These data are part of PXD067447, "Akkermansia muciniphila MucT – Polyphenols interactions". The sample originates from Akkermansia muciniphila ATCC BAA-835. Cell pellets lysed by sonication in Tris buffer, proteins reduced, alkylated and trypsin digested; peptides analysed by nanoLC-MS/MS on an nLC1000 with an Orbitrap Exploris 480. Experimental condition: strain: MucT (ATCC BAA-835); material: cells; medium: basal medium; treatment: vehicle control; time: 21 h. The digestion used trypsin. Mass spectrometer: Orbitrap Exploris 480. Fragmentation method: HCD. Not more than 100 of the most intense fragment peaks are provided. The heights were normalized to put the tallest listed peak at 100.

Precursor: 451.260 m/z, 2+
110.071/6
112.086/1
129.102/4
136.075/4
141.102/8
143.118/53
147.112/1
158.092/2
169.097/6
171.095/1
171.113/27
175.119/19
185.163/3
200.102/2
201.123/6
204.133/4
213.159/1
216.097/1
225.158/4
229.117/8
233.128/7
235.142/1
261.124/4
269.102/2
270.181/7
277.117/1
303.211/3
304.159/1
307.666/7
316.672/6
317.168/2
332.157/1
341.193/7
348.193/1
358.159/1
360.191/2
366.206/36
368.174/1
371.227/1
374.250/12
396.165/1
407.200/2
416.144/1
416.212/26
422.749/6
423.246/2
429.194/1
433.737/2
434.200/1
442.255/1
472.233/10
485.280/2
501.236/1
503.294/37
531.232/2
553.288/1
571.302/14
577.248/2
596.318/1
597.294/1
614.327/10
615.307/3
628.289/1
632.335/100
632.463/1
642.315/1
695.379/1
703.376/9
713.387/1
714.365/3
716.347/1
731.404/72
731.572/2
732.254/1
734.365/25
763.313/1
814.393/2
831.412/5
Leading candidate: GLVEEAKR
Assignment confidence: high
Modifications: none
Calculated mass: 900.5029 Da
Bonds covered: 7 of 7
Protein match: Delta-aminolevulinic acid dehydratase (Amuc_1730, B2UMJ2)
Position in protein: 59-66
Species: Akkermansia muciniphila
Neutral mass: 900.505 Da
Order not shown by the fragments: none
Fragment matches: 112.086 [imm(R-17)], 143.118 [a2], 158.092 [y1-17], 171.113 [b2], 175.119 [y1], 185.163 [LV-28 internal], 201.123 [VE-28 internal], 213.159 [LV internal], 229.117 [VE internal], 270.181 [b3], 303.211 [y2], 307.666 [y5-18^2], 316.672 [y5^2], 358.159 [VEE internal], 366.206 [y6^2], 374.250 [y3], 422.749 [y7^2], 429.194 [VEEA internal], 442.255 [p-18^2], 485.280 [y4-18], 503.294 [y4], 614.327 [y5-18], 615.307 [y5-17], 632.335 [y5], 713.387 [y6-18], 731.404 [y6]
Likely interfering peptide: APYVMHGK [z=2] - 147.112 [y1], 169.097 [b2], 204.133 [y2], 341.193 [y3], 472.233 [y4], 571.302 [y5], 734.365 [y6], 831.412 [y7]